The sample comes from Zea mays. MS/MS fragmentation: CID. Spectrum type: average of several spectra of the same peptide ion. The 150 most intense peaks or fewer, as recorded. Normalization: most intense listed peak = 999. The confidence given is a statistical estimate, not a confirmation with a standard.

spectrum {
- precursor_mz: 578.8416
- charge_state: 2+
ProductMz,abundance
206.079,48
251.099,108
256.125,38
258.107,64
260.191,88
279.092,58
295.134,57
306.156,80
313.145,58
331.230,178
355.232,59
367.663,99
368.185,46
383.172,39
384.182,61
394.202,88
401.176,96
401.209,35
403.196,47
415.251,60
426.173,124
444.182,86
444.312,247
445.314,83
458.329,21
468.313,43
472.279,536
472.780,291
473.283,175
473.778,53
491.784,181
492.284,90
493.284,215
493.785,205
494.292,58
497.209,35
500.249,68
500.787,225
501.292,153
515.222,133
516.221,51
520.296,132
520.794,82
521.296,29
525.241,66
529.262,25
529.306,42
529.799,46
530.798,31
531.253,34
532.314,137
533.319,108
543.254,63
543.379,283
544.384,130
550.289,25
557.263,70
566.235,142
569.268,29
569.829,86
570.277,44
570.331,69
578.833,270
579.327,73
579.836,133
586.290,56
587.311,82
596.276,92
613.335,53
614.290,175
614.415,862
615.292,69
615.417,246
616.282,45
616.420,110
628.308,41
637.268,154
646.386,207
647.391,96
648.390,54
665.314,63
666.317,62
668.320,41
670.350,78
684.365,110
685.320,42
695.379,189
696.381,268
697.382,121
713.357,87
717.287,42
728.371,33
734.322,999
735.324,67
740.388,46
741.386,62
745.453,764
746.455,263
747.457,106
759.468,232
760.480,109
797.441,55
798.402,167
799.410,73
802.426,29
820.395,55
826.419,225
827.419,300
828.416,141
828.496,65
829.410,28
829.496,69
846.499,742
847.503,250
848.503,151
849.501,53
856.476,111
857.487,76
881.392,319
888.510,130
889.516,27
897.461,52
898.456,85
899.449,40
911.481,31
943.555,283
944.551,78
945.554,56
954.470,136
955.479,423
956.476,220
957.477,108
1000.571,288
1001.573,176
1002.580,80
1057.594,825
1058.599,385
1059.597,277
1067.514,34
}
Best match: VGGPTMAVIALK
Probability correct: 0.99
Modifications: none
Molecular formula: C52H93N13O14S
Intensity explained: 56%
Bonds covered: 10 of 11
Ions assigned:
* 256.125 = int(GPT)
* 260.191 = y2
* 313.145 = int(GGPT)
* 331.230 = y3
* 355.232 = int(AVIA)
* 394.202 = b5-H2O
* 401.176 = int(PTMA)
* 403.196 = int(TMAV)
* 444.312 = y4
* 445.314 = y4 isotope
* 472.279 = y9 2+
* 472.780 = y9 2+ isotope
* 473.283 = y9 2+ 2nd isotope
* 473.778 = y9 2+ 3rd isotope
* 491.784 = y10-H2O 2+
* 492.284 = y10-H2O 2+ isotope
* 500.249 = int(PTMAV)
* 500.787 = y10 2+
* 501.292 = y10 2+ isotope
* 520.296 = y11-H2O 2+
* 520.794 = y11-H2O 2+ isotope
* 521.296 = y11-H2O 2+ 2nd isotope
* 525.241 = b6-H2O
* 529.306 = y11 2+
* 529.799 = y11 2+ isotope
* 543.254 = b6
* 543.379 = y5
* 544.384 = y5 isotope
* 569.829 = prec-H2O 2+
* 570.331 = prec-H2O 2+ isotope
* 578.833 = prec 2+
* 579.327 = prec 2+ isotope
* 586.290 = a7
* 596.276 = b7-H2O
* 613.335 = int(PTMAVI)
* 614.290 = b7
* 614.415 = y6
* 615.292 = b7 isotope
* 615.417 = y6 isotope
* 616.420 = y6 2nd isotope
* 713.357 = b8
* 745.453 = y7
* 746.455 = y7 isotope
* 747.457 = y7 2nd isotope
* 828.496 = y8-H2O
* 829.496 = y8-H2O isotope
* 846.499 = y8
* 847.503 = y8 isotope
* 848.503 = y8 2nd isotope
* 849.501 = y8 3rd isotope
* 897.461 = b10
* 943.555 = y9
* 944.551 = y9 isotope
* 945.554 = y9 2nd isotope
* 1000.571 = y10
* 1001.573 = y10 isotope
* 1002.580 = y10 2nd isotope
* 1057.594 = y11
* 1058.599 = y11 isotope
* 1059.597 = y11 2nd isotope